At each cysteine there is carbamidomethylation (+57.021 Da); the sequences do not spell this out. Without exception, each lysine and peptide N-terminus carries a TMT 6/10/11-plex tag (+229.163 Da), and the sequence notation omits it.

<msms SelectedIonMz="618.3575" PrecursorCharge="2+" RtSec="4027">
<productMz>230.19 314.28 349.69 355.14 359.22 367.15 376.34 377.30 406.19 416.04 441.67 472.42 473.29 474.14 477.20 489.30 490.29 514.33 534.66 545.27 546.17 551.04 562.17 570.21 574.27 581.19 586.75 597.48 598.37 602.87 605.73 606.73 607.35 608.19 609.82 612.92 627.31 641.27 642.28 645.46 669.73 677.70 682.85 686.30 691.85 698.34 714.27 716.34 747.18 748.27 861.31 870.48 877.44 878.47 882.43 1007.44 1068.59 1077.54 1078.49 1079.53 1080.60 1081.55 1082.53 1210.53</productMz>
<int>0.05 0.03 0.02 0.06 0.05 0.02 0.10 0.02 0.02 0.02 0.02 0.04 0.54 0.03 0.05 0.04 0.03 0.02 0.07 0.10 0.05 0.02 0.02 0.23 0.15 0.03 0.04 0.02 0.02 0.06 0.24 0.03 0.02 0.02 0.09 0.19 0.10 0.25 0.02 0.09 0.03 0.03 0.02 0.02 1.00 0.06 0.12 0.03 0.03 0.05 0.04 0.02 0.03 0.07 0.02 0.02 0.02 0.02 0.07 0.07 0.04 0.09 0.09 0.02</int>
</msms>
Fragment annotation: 376.34 y1 | 377.30 y1 iso1 | 472.42 y2-NH3 | 489.30 y2 | 545.27 b3 | 598.37 b4-H2O | 691.85 y4 | 877.44 y6
Sequence: EGEAMLK - 85%; or another sequence or form - 15%
Chemical formula: C48[13C]8H96N10[15N]2O16S
Calculated mass: 1234.6997 Da
Intensity explained: 27%
Backbone bonds with an ion: 4 of 6
Measured neutral mass: 1234.700 Da
Order not shown by the fragments: G2-E3, A4-M5

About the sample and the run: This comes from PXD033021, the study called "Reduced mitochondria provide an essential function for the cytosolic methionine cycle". Sampled organism(s): Paratrimastix pyriformis. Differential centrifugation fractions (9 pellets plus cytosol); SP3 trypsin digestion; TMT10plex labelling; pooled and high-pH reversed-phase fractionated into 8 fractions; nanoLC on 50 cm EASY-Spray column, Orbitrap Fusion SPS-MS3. Conditions of this sample: material: cells; tmt channels: differential centrifugation subcellular fractions (LOPIT). The digesting enzyme was trypsin. Instrument used: Orbitrap Fusion. Fragmentation used: CID. MS2 resolution: low (0.5 m/z tolerance).